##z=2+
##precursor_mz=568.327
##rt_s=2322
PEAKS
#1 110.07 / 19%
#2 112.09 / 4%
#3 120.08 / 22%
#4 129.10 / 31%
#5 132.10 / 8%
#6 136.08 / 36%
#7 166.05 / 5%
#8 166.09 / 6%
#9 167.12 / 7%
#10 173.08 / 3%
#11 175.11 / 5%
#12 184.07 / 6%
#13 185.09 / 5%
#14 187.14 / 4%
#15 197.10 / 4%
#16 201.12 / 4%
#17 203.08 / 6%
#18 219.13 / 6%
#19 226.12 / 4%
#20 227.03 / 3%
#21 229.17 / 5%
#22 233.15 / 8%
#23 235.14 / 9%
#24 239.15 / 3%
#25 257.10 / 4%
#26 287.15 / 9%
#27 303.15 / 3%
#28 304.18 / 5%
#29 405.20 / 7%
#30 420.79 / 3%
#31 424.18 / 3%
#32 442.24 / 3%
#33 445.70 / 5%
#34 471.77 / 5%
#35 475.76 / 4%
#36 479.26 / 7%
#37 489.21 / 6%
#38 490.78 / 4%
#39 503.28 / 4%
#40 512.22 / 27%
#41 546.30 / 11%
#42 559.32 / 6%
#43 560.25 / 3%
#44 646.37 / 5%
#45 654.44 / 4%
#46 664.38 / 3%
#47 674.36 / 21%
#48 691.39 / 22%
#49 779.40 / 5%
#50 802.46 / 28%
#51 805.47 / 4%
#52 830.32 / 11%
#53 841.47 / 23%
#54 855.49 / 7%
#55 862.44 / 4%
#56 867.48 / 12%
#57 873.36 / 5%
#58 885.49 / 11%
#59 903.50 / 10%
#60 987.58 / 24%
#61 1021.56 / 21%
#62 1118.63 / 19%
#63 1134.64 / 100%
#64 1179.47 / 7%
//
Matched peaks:
| m/z | ion |
|---|---|
| 132.10 | y1 +L |
| 233.15 | y2 +T |
| 304.18 | b2 +FR |
| 546.30 | b4 +IE |
| 674.36 | b5 +Q |
| 802.46 | b6 +K |
| 903.50 | b7 +T |
| 287.15 | b2-NH3 |
| 885.49 | b7-H2O |
| 646.37 | a5 |
| 112.09 | imm(R-NH3) |
| 120.08 | imm(F) |
Best hit: FRIEQKTTL - 0.99
Formula: C51H86N14O15; Matched intensity: 21%; Backbone bonds with an ion: 6 of 8; Protein's organism: Homo sapiens

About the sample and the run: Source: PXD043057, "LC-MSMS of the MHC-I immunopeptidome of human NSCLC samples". Sample origin: Homo sapiens. Keep in mind that nobody digested this sample with a protease before measuring it. Data acquired on orbitrap.